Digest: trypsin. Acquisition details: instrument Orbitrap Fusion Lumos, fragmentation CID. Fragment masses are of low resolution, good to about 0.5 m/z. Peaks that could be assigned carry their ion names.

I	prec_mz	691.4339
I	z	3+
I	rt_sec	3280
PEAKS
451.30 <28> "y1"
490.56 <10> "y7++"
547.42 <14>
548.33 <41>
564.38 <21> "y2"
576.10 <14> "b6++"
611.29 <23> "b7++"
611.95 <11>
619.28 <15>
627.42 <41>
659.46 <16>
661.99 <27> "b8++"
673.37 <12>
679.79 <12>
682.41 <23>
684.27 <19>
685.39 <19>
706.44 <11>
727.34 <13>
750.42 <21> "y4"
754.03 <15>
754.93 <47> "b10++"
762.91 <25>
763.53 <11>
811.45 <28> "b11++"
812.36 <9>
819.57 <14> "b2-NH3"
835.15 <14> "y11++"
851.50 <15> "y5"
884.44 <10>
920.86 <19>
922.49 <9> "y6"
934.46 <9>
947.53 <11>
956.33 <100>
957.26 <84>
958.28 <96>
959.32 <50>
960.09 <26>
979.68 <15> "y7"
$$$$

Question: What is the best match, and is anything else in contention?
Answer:
1. (+304.21)-VK(+304.21)GSLGATGEIK(+304.21) (prob. 99%)

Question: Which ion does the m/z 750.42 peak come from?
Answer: The signal at m/z 750.42 corresponds to y4, namely the last 4 residues (GEIK), charge 1+.

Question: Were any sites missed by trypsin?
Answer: After K2; 1 in total.

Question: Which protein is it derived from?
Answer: Neuroblast differentiation-associated protein AHNAK (AHNAK, Q09666), residues 5461 to 5472.